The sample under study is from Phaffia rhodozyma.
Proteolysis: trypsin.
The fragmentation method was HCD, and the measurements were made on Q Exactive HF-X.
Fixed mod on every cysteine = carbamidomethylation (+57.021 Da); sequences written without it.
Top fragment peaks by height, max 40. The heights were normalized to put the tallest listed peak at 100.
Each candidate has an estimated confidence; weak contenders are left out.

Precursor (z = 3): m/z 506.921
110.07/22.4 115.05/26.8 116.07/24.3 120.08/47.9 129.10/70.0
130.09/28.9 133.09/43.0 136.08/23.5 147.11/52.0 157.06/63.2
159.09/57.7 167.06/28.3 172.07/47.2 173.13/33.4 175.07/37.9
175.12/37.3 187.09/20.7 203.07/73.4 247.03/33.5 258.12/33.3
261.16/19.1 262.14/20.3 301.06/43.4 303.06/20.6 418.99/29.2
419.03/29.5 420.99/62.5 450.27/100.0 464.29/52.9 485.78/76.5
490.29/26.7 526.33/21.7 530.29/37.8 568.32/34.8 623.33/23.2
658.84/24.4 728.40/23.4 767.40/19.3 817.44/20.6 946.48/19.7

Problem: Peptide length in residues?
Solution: 13 residues in total.

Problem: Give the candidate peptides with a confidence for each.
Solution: {"SDAWLEKNEEAVK": "very strong, 99%"}

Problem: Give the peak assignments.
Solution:
147.11  y1
817.44  y7
946.48  y8
530.29  y9++
623.33  y10++
658.84  y11++
203.07  b2
129.10  y1-H2O
130.09  y1-NH3
175.07  a2
159.09  immonium W

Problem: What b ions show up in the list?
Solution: b2.

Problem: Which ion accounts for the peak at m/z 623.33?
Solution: The ion observed at m/z 623.33 is y10++. It represents the last 10 residues (WLEKNEEAVK), charge 2+.

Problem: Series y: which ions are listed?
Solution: y1, y7, y8, y9, y10 and y11.